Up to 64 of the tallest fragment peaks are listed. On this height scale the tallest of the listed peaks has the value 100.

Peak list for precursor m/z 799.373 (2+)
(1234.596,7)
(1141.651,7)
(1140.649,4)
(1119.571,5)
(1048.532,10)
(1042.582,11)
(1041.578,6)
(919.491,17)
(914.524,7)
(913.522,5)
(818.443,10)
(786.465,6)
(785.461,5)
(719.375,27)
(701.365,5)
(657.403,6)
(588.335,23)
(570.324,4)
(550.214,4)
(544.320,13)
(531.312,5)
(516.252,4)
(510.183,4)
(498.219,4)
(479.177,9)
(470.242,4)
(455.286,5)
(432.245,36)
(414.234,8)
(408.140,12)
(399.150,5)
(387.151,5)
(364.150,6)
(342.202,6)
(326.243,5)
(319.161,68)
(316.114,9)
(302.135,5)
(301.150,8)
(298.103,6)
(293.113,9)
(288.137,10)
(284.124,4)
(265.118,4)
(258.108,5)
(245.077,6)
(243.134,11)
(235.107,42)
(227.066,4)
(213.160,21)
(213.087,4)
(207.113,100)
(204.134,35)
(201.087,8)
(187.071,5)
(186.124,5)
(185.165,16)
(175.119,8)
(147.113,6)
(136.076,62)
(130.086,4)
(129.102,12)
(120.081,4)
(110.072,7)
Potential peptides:
1. AYEDAETVMGVIN[+0.9840]GK - very strong, 99%
Bonds covered: 13 of 14
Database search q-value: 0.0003
Protein match: 30S ribosomal protein S1 (rpsA, B6EIY0)
Position in protein: 101-115
Taxon: Aliivibrio salmonicida
Precursor neutral mass: 1596.731 Da
Explained peaks: 129.102 y1-H2O; 130.086 y1-NH3; 136.076 imm. Y; 147.113 y1; 185.165 internal-VI-CO; 186.124 y2-H2O; 187.071 internal-DA; 201.087 internal-AE; 204.134 y2; 207.113 a2; 213.160 internal-VI; 227.066 internal-ED-H2O; 235.107 b2; 245.077 internal-ED; 265.118 internal-YE-CO; 288.137 internal-VMG; 293.113 internal-YE; 298.103 internal-EDA-H2O; 301.150 y3-H2O; 302.135 y3-NH3; 316.114 internal-EDA; 319.161 y3; 364.150 b3; 408.140 internal-YED; 414.234 y4-H2O; 432.245 y4; 479.177 b4; 516.252 y10-NH3++; 531.312 y5; 550.214 b5; 588.335 y6; 719.375 y7; 818.443 y8; 919.491 y9; 1048.532 y10; 1119.571 y11; 1234.596 y12

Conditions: Sample origin: Aliivibrio salmonicida LFI1238. Sample conditions: strain: LFI1238; medium: minimal medium with 1% beta-chitin as sole carbon source; time: mid-exponential phase. Proteolytic enzyme: trypsin. Setup: Q Exactive, HCD.